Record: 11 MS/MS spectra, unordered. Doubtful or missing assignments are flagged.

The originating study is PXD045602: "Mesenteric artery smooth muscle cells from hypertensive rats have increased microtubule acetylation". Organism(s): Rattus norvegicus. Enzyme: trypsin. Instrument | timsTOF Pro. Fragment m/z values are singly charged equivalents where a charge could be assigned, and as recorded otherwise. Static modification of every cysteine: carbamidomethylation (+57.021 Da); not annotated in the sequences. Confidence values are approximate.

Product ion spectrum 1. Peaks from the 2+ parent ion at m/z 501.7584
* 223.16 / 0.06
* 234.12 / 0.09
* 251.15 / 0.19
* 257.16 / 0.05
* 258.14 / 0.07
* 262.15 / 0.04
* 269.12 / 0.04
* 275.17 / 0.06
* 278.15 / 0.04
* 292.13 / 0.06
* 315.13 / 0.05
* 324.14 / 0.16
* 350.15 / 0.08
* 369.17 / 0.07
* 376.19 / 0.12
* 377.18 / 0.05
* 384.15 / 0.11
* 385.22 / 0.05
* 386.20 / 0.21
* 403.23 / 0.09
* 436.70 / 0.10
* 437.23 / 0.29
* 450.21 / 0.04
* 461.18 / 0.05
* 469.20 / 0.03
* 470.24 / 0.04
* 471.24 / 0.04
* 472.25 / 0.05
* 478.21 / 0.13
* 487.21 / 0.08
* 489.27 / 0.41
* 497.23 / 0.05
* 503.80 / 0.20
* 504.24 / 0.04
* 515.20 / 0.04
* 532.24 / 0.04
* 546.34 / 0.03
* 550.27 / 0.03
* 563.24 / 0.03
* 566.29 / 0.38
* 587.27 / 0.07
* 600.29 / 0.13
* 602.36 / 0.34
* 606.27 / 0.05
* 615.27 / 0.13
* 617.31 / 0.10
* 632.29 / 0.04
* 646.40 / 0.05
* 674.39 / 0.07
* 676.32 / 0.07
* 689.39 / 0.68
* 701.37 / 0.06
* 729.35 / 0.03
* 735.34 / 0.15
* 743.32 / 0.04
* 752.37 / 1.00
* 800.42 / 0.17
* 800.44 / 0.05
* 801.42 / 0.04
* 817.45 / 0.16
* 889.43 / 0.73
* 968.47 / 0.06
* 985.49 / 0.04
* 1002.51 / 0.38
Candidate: LHWYQQK - 0.70; else IHWYQQK - 0.25
The sequence fits with Ile and with Leu.
Peak assignments for the first candidate: {"223.16": "a2+", "251.15": "b2+", "257.16": "y2-H2O+", "258.14": "y2-NH3+", "275.17": "y2+", "292.13": "YQ internal", "324.14": "HW internal", "350.15": "WY internal", "385.22": "y3-H2O+", "386.20": "y3-NH3+", "403.23": "y3+", "436.70": "y6-NH3++", "437.23": "b3+", "478.21": "WYQ internal", "487.21": "HWY internal", "566.29": "y4+", "600.29": "b4+", "615.27": "HWYQ internal", "735.34": "y5-NH3+", "752.37": "y5+", "889.43": "y6+", "1002.51": "prec+"}

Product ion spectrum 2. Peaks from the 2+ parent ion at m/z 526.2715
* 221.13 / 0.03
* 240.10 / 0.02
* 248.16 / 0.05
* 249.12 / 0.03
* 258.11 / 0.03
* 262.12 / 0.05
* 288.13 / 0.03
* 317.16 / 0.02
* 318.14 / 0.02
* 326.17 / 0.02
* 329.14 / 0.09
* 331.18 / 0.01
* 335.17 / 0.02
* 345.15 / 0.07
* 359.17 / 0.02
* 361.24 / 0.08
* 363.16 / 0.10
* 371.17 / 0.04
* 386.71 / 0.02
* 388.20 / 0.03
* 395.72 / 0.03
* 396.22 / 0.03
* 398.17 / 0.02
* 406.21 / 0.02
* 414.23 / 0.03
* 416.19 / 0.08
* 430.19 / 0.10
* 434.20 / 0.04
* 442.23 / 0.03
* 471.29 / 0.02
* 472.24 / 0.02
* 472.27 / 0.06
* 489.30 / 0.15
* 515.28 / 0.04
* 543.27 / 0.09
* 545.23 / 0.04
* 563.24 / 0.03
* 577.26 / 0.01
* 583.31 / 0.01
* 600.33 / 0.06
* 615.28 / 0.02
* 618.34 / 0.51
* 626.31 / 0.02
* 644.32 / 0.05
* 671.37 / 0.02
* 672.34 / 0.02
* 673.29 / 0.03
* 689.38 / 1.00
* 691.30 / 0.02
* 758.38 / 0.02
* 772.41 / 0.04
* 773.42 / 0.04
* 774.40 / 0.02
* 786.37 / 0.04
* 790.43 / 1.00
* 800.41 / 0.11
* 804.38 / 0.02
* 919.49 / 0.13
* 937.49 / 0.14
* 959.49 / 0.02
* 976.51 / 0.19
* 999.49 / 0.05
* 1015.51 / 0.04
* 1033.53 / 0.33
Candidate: GGFTAEQITK - 0.99
Peak assignments: {"221.13": "FT-CO internal", "240.10": "EQ-H2O internal", "248.16": "y2+", "249.12": "FT internal", "258.11": "EQ internal", "262.12": "b3+", "329.14": "AEQ internal", "335.17": "a4+", "345.15": "b4-H2O+", "361.24": "y3+", "363.16": "b4+", "386.71": "y7-H2O++", "395.72": "y7++", "396.22": "y7++ isotope", "406.21": "a5+", "416.19": "b5-H2O+", "430.19": "TAEQ internal", "434.20": "b5+", "442.23": "AEQI internal", "471.29": "y4-H2O+", "472.24": "EQIT internal", "472.27": "y4-NH3+", "489.30": "y4+", "545.23": "b6-H2O+", "563.24": "b6+", "600.33": "y5-H2O+", "618.34": "y5+", "671.37": "y6-H2O+", "673.29": "b7-H2O+", "689.38": "y6+", "691.30": "b7+", "772.41": "y7-H2O+", "786.37": "b8-H2O+", "790.43": "y7+", "804.38": "b8+", "919.49": "y8-H2O+", "937.49": "y8+", "976.51": "y9-H2O+"}

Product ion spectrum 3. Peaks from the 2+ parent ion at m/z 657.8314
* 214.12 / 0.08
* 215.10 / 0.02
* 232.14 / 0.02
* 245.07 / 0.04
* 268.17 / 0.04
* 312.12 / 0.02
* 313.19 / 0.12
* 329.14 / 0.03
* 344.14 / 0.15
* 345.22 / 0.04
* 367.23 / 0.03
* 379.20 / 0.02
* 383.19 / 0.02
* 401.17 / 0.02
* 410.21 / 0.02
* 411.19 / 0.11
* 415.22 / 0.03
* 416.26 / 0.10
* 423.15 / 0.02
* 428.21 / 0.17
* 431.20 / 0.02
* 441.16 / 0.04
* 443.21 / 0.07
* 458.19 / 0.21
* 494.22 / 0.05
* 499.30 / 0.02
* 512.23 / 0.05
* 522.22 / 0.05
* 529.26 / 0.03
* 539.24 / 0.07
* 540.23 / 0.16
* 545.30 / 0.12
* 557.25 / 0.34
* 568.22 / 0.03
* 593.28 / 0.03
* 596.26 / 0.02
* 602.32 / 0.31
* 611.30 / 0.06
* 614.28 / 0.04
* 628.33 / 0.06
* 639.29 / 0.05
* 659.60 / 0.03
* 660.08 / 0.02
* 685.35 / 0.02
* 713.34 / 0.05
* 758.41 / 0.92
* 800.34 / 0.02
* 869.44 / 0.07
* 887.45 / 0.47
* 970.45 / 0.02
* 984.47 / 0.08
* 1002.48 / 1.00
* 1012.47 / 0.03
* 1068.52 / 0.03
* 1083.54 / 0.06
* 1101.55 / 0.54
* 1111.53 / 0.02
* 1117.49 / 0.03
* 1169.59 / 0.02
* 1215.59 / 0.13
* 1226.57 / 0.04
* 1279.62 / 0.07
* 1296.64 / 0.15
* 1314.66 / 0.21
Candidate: VNLDDVGGEALGR - 0.75
Peak assignments: {"214.12": "b2+", "215.10": "DV internal", "232.14": "y2+", "329.14": "DVGG internal", "344.14": "LDD internal", "345.22": "y3+", "416.26": "y4+", "428.21": "y9-H2O++", "443.21": "LDDV internal", "458.19": "NLDD internal", "529.26": "a5+", "539.24": "b5-H2O+", "540.23": "b5-NH3+", "545.30": "y5+", "557.25": "b5+", "602.32": "y6+", "639.29": "b6-NH3+", "713.34": "b7+", "758.41": "y8+", "970.45": "b10+", "1083.54": "b11+", "1101.55": "y11+", "1215.59": "y12+", "1314.66": "prec+"}

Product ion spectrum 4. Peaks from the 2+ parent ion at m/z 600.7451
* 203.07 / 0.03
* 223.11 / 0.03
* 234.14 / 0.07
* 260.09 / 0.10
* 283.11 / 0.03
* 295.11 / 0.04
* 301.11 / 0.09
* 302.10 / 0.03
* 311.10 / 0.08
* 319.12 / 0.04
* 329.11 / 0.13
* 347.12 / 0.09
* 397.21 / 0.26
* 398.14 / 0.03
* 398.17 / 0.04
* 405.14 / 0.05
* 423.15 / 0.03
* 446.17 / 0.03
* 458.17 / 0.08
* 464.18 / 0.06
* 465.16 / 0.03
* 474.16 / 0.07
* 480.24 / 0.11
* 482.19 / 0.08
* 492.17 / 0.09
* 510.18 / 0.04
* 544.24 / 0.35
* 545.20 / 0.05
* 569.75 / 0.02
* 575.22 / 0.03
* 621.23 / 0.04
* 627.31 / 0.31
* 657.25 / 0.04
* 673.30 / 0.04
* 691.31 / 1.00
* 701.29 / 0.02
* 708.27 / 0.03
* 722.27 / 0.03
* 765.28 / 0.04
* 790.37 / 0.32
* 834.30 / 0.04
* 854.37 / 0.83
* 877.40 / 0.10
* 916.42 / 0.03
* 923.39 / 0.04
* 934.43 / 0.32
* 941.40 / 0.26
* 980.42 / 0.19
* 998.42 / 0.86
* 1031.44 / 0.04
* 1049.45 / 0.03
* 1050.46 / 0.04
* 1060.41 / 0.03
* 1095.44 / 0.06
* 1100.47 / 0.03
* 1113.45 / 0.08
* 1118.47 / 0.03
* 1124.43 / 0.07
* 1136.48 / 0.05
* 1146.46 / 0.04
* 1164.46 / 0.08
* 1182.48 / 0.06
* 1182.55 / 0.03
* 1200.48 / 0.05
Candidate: SDGSYFM(ox)YSK - 0.99
Peak assignments: {"203.07": "b2+", "234.14": "y2+", "260.09": "b3+", "295.11": "FM(ox) internal", "319.12": "a4+", "329.11": "b4-H2O+", "347.12": "b4+", "397.21": "y3+", "398.14": "M(ox)YS internal", "398.17": "SYF internal", "423.15": "DGSY internal", "458.17": "YFM(ox) internal", "480.24": "y4-CH4SO+", "482.19": "a5+", "492.17": "b5-H2O+", "510.18": "b5+", "544.24": "y4+", "545.20": "SYFM(ox) internal", "627.31": "y5-CH4SO+", "657.25": "b6+", "673.30": "y5-H2O+", "691.31": "y5+", "790.37": "y6-CH4SO+", "854.37": "y6+", "877.40": "y7-CH4SO+", "923.39": "y7-H2O+", "934.43": "y8-CH4SO+", "941.40": "y7+", "980.42": "y8-H2O+", "998.42": "y8+", "1049.45": "y9-CH4SO+", "1095.44": "y9-H2O+", "1113.45": "y9+", "1200.48": "prec+"}

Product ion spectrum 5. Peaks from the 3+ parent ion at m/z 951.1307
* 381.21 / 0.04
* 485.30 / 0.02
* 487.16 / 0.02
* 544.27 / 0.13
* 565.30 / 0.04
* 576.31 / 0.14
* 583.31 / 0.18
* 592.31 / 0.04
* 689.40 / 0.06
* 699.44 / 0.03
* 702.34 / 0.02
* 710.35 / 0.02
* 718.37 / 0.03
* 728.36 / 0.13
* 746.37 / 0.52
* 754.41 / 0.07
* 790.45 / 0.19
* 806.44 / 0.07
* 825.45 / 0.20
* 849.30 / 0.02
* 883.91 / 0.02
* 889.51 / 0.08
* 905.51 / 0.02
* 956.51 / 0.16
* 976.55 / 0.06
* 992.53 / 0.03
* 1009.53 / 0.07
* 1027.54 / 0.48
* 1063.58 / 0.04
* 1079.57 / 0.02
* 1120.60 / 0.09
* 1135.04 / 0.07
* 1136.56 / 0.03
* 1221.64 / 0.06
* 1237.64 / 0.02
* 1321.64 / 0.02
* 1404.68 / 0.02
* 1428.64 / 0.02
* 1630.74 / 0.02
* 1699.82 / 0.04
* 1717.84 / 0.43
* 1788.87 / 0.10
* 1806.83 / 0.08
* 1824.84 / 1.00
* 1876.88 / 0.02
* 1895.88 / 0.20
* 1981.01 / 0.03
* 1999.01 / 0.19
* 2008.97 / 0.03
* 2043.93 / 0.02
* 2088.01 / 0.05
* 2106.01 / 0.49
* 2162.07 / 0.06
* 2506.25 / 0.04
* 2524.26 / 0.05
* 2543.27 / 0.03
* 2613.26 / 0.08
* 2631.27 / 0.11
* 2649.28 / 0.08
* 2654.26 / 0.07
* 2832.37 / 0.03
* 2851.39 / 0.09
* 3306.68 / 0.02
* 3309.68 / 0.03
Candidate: TTPPSVYPLAP(ox)GCGDTTGSSVTLGCLVK - 0.70
Peak assignments: {"381.21": "PPSV internal", "544.27": "PPSVY internal", "565.30": "b6-H2O+", "576.31": "y5+", "583.31": "b6+", "689.40": "y6+", "718.37": "a7+", "728.36": "b7-H2O+", "746.37": "b7+", "790.45": "y7+", "889.51": "y8+", "956.51": "b9+", "976.55": "y9+", "1009.53": "b10-H2O+", "1027.54": "b10+", "1063.58": "y10+", "1120.60": "y11+", "1135.04": "y22++", "1221.64": "y12+", "1630.74": "b16+", "1806.83": "y18-H2O+", "1824.84": "y18+", "1895.88": "y19+", "2008.97": "y20+", "2043.93": "b21-H2O+", "2088.01": "y21-H2O+", "2106.01": "y21+", "2631.27": "y26-H2O+", "2649.28": "y26+", "2851.39": "prec+"}

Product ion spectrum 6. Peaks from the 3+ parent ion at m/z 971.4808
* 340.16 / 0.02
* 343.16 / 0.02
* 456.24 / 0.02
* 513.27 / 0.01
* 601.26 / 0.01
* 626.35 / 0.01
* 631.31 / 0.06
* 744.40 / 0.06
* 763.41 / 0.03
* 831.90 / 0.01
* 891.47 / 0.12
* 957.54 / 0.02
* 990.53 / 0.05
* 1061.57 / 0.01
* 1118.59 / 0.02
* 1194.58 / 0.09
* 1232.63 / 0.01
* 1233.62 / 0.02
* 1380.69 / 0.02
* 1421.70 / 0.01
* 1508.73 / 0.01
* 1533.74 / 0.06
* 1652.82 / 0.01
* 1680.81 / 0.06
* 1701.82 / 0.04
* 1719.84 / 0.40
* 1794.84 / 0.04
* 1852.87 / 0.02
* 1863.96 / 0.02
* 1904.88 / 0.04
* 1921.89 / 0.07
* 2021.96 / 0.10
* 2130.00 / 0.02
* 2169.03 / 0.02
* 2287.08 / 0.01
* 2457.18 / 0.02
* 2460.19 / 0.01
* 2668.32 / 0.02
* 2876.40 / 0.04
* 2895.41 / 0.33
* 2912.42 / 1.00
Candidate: NEVIGIHWGGVQNEFNGAVFINENVR - 0.75
Peak assignments: {"343.16": "b3+", "456.24": "b4+", "513.27": "b5+", "626.35": "b6+", "631.31": "y5+", "744.40": "y6+", "763.41": "b7+", "831.90": "b15-H2O++", "891.47": "y7+", "990.53": "y8+", "1061.57": "y9+", "1118.59": "y10+", "1232.63": "y11+", "1508.73": "y13+", "1533.74": "b14+", "1652.82": "a15+", "1680.81": "b15+", "1794.84": "b16+", "1904.88": "b18-H2O+", "2021.96": "b19+", "2169.03": "b20+", "2287.08": "y20+", "2457.18": "y22+", "2912.42": "prec+"}

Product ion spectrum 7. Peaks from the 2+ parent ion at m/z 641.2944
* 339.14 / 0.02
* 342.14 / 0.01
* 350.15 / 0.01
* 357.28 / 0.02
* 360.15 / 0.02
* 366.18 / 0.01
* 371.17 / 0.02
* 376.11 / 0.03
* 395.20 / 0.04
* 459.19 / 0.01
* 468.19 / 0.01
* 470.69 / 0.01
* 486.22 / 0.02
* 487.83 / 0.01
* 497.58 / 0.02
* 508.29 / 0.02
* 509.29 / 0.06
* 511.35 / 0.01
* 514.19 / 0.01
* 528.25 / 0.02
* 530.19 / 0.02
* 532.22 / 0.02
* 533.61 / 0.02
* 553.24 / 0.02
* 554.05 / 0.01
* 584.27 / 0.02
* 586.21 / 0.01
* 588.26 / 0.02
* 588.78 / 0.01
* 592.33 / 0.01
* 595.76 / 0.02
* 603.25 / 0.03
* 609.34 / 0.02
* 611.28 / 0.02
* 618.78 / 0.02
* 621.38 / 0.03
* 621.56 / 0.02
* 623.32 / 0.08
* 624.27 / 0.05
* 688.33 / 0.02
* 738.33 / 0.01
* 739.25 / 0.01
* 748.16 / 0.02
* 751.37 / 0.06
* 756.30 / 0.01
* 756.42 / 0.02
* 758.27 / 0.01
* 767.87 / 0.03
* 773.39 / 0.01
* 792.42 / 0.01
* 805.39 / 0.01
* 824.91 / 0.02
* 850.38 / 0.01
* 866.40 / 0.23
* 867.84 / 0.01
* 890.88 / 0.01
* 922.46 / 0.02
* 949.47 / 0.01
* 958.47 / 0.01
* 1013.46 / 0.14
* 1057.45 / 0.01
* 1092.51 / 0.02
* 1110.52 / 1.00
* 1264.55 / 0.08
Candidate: GNPFDQDIYGR - 0.99
Peak assignments: {"395.20": "y3+", "508.29": "y4+", "514.19": "b5-NH3+", "623.32": "y5+", "751.37": "y6+", "756.30": "b7-H2O+", "866.40": "y7+", "1013.46": "y8+", "1092.51": "y9-H2O+", "1110.52": "y9+"}

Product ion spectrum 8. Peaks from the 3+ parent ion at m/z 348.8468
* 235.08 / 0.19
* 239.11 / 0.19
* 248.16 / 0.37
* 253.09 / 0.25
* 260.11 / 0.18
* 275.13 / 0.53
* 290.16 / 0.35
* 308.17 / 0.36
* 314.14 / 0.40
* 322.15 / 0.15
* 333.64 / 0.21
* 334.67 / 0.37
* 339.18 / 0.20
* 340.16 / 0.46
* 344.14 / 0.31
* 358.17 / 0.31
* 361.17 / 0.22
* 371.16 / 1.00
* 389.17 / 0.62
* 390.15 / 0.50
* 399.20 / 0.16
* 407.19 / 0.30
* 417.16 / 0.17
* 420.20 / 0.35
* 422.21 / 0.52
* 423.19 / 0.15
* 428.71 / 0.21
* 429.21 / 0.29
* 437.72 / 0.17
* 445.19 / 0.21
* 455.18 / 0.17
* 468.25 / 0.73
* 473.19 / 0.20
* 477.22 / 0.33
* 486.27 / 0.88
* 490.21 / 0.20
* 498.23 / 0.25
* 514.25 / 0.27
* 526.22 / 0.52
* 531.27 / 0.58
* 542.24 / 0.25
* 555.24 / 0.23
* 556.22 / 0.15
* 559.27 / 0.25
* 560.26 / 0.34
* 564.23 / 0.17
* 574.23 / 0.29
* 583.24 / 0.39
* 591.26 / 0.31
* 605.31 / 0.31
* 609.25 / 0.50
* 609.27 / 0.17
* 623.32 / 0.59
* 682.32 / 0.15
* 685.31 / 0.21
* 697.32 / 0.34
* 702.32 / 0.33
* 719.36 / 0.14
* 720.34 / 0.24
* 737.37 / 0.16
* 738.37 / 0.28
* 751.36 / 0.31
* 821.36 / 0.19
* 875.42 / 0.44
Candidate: GLHNHHTTK - 0.95
Peak assignments: {"248.16": "y2+", "290.16": "b3-H2O+", "308.17": "b3+", "340.16": "b6-NH3++", "389.17": "HNH internal", "399.20": "b7++", "422.21": "b4+", "428.71": "y7-H2O++", "429.21": "y7-NH3++", "437.72": "y7++", "468.25": "y4-H2O+", "477.22": "HHTT internal", "486.27": "y4+", "490.21": "NHHT internal", "526.22": "HNHH internal", "531.27": "a5+", "542.24": "b5-NH3+", "559.27": "b5+", "605.31": "y5-H2O+", "623.32": "y5+", "719.36": "y6-H2O+", "720.34": "y6-NH3+", "737.37": "y6+"}

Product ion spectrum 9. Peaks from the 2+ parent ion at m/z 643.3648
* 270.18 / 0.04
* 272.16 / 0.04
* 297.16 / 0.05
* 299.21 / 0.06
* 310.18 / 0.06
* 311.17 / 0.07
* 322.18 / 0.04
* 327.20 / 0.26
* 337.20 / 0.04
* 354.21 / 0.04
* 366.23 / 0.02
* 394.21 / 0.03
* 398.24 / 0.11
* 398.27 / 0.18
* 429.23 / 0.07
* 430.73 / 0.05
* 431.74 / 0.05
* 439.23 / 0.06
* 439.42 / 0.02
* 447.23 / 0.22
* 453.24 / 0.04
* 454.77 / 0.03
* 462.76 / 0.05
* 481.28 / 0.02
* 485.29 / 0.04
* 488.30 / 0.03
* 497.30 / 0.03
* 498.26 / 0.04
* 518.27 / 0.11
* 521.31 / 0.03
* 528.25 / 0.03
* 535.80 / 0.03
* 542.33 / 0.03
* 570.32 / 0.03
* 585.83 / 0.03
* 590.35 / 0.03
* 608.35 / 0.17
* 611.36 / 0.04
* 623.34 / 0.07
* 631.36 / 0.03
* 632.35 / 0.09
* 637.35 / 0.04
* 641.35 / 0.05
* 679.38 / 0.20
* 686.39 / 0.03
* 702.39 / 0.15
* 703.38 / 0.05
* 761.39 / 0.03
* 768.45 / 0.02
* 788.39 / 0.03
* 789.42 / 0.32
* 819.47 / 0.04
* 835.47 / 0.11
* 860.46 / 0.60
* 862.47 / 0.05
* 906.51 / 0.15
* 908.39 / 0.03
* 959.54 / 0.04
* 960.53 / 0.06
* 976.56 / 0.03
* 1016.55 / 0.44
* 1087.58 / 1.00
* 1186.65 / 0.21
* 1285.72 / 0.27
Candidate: VVAGVASALAHKY - 0.99
Peak assignments: {"270.18": "b3+", "272.16": "SAL internal", "299.21": "a4+", "310.18": "y2+", "327.20": "b4+", "337.20": "AHK internal", "430.73": "y8++", "447.23": "y3+", "497.30": "b6+", "518.27": "y4+", "631.36": "y5+", "637.35": "b8-H2O+", "702.39": "y6+", "768.45": "b9+", "789.42": "y7+", "860.46": "y8+", "959.54": "y9+", "976.56": "b11+", "1016.55": "y10+", "1087.58": "y11+", "1186.65": "y12+", "1285.72": "prec+"}

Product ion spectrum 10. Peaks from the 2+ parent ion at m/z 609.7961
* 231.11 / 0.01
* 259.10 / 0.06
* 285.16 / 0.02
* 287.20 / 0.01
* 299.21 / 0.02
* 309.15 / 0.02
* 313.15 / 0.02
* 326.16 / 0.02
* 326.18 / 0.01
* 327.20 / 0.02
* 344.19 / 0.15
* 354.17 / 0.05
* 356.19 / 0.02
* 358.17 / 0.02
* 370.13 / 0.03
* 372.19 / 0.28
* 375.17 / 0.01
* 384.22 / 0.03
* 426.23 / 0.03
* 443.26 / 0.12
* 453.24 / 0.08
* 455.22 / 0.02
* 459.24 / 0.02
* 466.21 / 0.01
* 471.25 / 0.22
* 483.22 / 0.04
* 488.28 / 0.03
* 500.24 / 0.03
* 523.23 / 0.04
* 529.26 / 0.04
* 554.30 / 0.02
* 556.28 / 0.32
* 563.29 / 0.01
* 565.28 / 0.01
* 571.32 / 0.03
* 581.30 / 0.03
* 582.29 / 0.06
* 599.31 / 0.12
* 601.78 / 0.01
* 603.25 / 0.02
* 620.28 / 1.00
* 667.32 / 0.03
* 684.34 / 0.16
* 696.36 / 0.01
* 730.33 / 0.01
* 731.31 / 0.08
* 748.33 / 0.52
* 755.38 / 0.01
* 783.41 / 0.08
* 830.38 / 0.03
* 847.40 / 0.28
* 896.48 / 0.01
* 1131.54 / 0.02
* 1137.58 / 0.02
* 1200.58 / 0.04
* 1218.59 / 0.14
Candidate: SGGGLVQPGGSM(ox)R - 0.99
Peak assignments: {"231.11": "a4+", "259.10": "b4+", "285.16": "GGGL internal", "344.19": "a5+", "354.17": "b5-H2O+", "372.19": "b5+", "443.26": "a6+", "453.24": "b6-H2O+", "466.21": "y4+", "471.25": "b6+", "523.23": "y5+", "529.26": "y11-NH3++", "556.28": "y6-CH4SO+", "571.32": "a7+", "581.30": "b7-H2O+", "582.29": "b7-NH3+", "599.31": "b7+", "603.25": "y6-NH3+", "620.28": "y6+", "684.34": "y7-CH4SO+", "696.36": "b8+", "730.33": "y7-H2O+", "731.31": "y7-NH3+", "748.33": "y7+", "783.41": "y8-CH4SO+", "830.38": "y8-NH3+", "847.40": "y8+", "896.48": "y9-CH4SO+", "1131.54": "y12+", "1218.59": "prec+"}

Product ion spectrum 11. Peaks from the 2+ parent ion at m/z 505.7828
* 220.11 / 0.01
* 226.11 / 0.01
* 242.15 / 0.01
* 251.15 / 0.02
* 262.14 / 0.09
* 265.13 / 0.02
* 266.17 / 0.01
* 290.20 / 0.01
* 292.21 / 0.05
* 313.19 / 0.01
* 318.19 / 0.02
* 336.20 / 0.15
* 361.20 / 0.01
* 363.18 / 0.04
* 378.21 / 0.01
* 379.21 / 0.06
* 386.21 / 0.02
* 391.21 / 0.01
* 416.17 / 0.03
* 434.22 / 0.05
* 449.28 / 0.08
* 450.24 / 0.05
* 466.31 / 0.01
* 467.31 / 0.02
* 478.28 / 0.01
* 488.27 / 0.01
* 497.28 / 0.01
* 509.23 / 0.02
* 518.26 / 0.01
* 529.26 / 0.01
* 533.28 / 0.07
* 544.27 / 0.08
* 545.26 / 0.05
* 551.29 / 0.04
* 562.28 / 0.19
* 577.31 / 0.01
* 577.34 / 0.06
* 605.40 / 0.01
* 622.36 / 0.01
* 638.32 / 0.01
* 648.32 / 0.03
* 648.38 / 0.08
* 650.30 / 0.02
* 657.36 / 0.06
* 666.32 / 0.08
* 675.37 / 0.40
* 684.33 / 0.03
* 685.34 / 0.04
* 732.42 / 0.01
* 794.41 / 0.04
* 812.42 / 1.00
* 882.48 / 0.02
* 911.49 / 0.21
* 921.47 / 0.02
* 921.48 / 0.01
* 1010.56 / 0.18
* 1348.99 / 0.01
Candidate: VVHLQATDK - 0.99
Peak assignments: {"242.15": "LQ internal", "251.15": "HL internal", "262.14": "y2+", "318.19": "b3-H2O+", "336.20": "b3+", "363.18": "y3+", "379.21": "HLQ internal", "416.17": "QATD internal", "434.22": "y4+", "449.28": "b4+", "450.24": "HLQA internal", "544.27": "y5-H2O+", "545.26": "y5-NH3+", "562.28": "y5+", "577.34": "b5+", "648.38": "b6+", "657.36": "y6-H2O+", "675.37": "y6+", "794.41": "y7-H2O+", "812.42": "y7+", "911.49": "y8+", "1010.56": "prec+"}